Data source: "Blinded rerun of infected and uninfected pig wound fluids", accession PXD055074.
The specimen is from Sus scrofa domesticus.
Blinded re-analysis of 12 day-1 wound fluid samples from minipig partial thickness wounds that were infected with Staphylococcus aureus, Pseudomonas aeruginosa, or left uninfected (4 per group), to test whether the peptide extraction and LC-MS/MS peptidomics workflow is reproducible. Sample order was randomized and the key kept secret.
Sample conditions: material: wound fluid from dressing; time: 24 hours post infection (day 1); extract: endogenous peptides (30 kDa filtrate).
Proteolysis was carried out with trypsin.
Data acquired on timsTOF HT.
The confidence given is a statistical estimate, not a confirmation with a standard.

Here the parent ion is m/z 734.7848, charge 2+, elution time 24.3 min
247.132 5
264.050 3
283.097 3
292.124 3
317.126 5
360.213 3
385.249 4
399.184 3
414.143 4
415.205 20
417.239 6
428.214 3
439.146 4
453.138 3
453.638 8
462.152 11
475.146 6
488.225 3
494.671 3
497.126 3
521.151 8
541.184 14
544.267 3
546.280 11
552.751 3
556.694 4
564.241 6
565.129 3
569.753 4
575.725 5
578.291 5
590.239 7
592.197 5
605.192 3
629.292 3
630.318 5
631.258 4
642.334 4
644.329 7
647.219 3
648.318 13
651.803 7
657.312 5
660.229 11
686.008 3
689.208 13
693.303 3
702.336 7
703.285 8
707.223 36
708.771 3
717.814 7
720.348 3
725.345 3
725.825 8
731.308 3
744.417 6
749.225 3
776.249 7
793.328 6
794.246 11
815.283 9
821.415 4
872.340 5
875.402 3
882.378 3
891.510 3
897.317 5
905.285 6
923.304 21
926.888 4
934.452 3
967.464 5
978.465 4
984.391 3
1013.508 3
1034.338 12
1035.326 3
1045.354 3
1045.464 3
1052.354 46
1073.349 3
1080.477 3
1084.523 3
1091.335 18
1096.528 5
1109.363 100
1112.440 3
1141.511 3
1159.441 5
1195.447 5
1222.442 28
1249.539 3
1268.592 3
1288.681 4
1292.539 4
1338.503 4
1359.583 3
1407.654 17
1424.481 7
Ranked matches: {"M(ox)EDEADSEEGLDL": "99%"}
PTMs: oxidation on M1 | Calculated mass: 1467.5559 Da | Mass error: -0.6 ppm | Matched intensity: 46% | Bond coverage: 8 of 12 | Precursor neutral mass: 1467.555 Da | Order taken from the database: M1-E4, D12-L13
Assignments:
y2 247.132
y3 360.213
y4 417.239
b4 521.151
y5 546.280
b5 592.197
y6-H2O 657.312
b6-H2O 689.208
b6 707.223
b7-H2O 776.249
b7 794.246
b8-H2O 905.285
b8 923.304
b9-H2O 1034.338
b9 1052.354
b10-H2O 1091.335
b10 1109.363
b11 1222.442